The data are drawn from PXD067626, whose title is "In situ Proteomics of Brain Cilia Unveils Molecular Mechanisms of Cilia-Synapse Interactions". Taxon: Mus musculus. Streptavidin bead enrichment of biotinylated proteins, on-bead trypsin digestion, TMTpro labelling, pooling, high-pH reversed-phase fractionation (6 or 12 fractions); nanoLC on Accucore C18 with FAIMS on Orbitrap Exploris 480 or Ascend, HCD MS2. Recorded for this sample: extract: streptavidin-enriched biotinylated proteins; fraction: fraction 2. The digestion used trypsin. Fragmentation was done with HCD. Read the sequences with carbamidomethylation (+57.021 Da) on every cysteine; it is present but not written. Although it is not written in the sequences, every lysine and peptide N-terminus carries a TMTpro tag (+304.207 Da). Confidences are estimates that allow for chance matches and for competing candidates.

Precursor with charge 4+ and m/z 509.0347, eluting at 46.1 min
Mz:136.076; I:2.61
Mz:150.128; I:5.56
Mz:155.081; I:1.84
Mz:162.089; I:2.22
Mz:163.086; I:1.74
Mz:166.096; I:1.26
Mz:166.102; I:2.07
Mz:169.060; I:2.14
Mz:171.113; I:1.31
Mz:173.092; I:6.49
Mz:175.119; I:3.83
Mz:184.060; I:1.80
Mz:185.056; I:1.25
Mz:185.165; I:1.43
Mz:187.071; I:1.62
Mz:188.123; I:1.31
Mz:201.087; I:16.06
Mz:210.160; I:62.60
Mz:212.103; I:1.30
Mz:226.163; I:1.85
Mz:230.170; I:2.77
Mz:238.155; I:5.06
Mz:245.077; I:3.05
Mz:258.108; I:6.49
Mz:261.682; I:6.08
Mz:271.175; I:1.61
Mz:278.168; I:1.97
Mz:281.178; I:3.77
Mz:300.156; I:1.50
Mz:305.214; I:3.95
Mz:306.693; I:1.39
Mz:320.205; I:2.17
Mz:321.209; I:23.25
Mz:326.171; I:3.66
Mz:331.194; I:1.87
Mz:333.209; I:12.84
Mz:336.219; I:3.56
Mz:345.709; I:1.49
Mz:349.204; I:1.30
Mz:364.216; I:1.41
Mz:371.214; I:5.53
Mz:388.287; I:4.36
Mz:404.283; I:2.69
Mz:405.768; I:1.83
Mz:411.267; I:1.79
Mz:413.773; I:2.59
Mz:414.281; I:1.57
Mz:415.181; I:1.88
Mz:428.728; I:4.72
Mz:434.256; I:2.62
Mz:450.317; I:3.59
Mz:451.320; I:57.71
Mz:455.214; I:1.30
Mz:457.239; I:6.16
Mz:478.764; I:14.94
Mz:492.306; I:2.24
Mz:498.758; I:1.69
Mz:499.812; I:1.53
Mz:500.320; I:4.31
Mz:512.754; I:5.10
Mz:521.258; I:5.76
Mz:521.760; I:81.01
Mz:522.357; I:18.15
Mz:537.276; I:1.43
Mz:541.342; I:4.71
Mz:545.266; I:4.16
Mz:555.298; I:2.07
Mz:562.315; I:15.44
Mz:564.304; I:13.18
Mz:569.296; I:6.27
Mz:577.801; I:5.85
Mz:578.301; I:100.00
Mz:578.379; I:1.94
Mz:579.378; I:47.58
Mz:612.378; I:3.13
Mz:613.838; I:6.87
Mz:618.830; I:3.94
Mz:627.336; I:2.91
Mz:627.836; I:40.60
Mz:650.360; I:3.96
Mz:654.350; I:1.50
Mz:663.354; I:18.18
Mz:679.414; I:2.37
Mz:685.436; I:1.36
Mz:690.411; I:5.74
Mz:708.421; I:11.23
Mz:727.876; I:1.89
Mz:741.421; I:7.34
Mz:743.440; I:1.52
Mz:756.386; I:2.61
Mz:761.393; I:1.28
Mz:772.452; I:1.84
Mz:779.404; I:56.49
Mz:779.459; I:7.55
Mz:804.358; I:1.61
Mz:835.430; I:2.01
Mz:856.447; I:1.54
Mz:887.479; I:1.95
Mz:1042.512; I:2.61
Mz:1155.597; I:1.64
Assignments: 169.060: int. GE-H2O, 171.113: int. VA, 173.092: int. AE-CO, 187.071: int. GE, 201.087: int. AE, 226.163: y1++, 245.077: int. EN(deam), 258.108: int. AEG, 261.682: y2++, 271.175: b2++, 300.156: int. GEL, 305.214: tag ion, 306.693: b3++, 345.709: y4-H2O++, 371.214: b4++, 404.283: b1, 415.181: int. N(deam)GEL, 428.728: b5++, 451.320: y1, 457.239: b6++, 512.754: b7-H2O++, 521.760: b7++, 522.357: y2, 541.342: b2, 569.296: b8-H2O++, 578.301: b8++, 579.378: y3, 612.378: b3, 618.830: b9-H2O++, 627.836: b9++, 654.350: b10-H2O++, 663.354: b10++, 690.411: y4-H2O, 708.421: y4, 727.876: b11++, 741.421: b4, 756.386: b12++, 779.459: y5, 856.447: b5, 1042.512: b7, 1155.597: b8
Best match: VHAEN(deam)GELVAEGAK
Assignment confidence: 99%
Runners-up: none found
Molecular formula: C76[13C]14H147N19[15N]4O29 | Monoisotopic mass: 2032.1086 Da | Error: +0.5 ppm | Explained intensity: 60% | From protein: Dihydropyrimidinase-related protein 5 (Dpysl5, Q9EQF6) | Residues: 190-203